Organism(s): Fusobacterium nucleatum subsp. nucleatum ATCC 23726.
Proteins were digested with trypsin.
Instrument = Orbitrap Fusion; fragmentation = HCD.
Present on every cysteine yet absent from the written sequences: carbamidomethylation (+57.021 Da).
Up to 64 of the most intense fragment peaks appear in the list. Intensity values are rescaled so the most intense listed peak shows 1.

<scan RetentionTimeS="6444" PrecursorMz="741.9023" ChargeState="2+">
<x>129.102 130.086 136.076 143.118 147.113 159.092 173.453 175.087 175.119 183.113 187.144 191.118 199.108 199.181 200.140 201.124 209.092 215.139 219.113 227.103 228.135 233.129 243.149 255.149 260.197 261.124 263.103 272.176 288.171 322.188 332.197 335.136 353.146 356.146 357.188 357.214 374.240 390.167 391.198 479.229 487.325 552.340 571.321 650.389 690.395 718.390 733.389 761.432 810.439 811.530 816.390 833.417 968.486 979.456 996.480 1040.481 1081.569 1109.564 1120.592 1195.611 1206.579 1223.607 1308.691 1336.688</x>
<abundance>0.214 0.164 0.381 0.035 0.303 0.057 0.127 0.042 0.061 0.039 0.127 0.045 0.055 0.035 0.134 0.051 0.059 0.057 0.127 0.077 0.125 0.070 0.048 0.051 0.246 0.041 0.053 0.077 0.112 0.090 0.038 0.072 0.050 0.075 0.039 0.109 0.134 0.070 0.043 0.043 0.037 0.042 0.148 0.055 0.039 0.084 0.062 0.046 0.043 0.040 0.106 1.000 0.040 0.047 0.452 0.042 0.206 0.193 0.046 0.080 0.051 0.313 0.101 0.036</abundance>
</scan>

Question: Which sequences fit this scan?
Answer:
1) RAETLFDYLNLK (0.99)

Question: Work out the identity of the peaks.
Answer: 833.417 = b7 | 996.480 = b8 | 136.076 = immonium Y | 1223.607 = b10 | 147.113 = y1 | 260.197 = y2 | 129.102 = y1-H2O | 1081.569 = a9 | 1109.564 = b9 | 130.086 = y1-NH3 | 571.321 = b5 | 200.140 = int(LN-CO) | 374.240 = y3 | 187.144 = int(TL-CO) | 228.135 = int(LN) | 357.214 = y3-NH3 | 816.390 = b7-NH3 | 1308.691 = y11-H2O | 718.390 = b6 | 1195.611 = a10 | 733.389 = precursor-NH3^2 | 215.139 = int(TL) | 650.389 = y5 | 263.103 = int(FD) | 1206.579 = b10-NH3 | 979.456 = b8-NH3 | 391.198 = int(YLN) | 968.486 = a8 | 357.188 = b3 | 690.395 = a6 | 487.325 = y4 | 1336.688 = b11

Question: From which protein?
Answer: Sigma-70 region 2 (HMPREF0397_0658, D5RBS3), residues 204 to 215.

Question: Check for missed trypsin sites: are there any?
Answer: 1 altogether: after R1.

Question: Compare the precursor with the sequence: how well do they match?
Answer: Theory gives m/z 741.9012; the error is then +1.5 ppm.